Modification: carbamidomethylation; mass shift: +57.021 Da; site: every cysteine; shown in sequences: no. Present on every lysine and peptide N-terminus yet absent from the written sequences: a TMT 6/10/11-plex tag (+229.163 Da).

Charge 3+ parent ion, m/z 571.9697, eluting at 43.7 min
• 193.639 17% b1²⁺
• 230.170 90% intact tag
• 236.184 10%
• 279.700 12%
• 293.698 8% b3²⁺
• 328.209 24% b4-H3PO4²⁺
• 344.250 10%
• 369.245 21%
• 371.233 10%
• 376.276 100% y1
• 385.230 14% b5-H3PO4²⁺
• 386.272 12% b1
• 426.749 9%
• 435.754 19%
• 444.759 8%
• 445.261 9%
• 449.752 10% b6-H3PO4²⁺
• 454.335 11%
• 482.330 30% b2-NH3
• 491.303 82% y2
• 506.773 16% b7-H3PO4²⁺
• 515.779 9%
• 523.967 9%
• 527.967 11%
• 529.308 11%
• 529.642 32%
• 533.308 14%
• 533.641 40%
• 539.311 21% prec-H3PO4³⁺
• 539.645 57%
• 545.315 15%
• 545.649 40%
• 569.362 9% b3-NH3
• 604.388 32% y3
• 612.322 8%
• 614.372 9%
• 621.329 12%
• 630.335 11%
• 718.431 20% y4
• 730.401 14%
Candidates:
* RISS(ph)NENLDK [secure, 98%]
Chemical formula: C63[13C]8H123N18[15N]2O26P
Explained intensity: 54%
Source protein: Pinin/SDK/MemA domain-containing protein, putative (PF3D7_1314700, Q8IEG8)
Species: Plasmodium falciparum
Measured neutral mass: 1712.887 Da

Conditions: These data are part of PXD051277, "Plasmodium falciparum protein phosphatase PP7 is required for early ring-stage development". Sampled organism(s): Plasmodium falciparum 3D7. The sample: strain: 3D7 DiCre PP7-HA:loxP; material: schizonts (saponin-lysed parasite pellet); medium: RPMI 1640 with Albumax II in human erythrocytes; extract: SMOAC phosphopeptide enrichment, basic reversed-phase fractionation; tmt channels: vehicle (DMSO) vs rapamycin-induced PP7 disruption, 5 each; fraction: fraction 4. The enzyme used for digestion was trypsin. MS instrument: Orbitrap Eclipse | fragmentation: HCD.